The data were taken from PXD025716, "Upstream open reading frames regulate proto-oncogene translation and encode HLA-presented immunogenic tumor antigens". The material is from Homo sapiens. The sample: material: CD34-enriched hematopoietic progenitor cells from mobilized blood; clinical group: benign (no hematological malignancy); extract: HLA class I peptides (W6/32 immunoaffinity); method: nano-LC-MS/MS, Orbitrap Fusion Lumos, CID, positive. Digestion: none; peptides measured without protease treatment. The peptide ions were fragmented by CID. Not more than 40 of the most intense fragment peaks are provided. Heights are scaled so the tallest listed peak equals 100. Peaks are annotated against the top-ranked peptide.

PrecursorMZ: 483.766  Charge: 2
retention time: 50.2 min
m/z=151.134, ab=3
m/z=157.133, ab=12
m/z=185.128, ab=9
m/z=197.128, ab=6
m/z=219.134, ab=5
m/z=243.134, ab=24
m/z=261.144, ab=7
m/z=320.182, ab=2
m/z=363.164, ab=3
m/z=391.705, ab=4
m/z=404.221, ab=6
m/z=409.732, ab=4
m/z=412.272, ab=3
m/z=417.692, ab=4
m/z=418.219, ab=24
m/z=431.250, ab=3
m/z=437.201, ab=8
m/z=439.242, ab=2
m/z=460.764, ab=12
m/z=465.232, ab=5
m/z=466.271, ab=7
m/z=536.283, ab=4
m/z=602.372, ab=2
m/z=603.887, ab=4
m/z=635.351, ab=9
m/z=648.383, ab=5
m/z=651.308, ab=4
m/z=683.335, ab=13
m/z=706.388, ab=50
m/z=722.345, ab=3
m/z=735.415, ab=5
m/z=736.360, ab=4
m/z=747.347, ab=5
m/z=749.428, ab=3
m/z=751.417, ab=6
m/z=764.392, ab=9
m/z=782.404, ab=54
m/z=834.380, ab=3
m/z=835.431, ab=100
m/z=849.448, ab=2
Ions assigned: {"y2 +EL": 261.144, "y4 +VA": 431.250, "y6 +DH": 683.335, "y7 +V": 782.404, "y7++": 391.705, "b2 +AL": 185.128, "b5 +VDH": 536.283, "b6 +V": 635.351, "b7 +A": 706.388, "b8 +E": 835.431, "b8++": 418.219, "y2-H2O": 243.134, "y7-H2O": 764.392, "y8-H2O++": 439.242, "a2": 157.133}
Ranking:
  ALVDHVAEL (prob. 0.99)
Mods: none; Calculated monoisotopic mass: 965.5182 Da; Share of listed intensity explained: 74%; Bond coverage: 6 of 8; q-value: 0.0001; Source protein: Unconventional myosin-Ig (MYO1G, B0I1T2); Protein positions: 306-314; Organism: Homo sapiens; Observed mass: 965.517 Da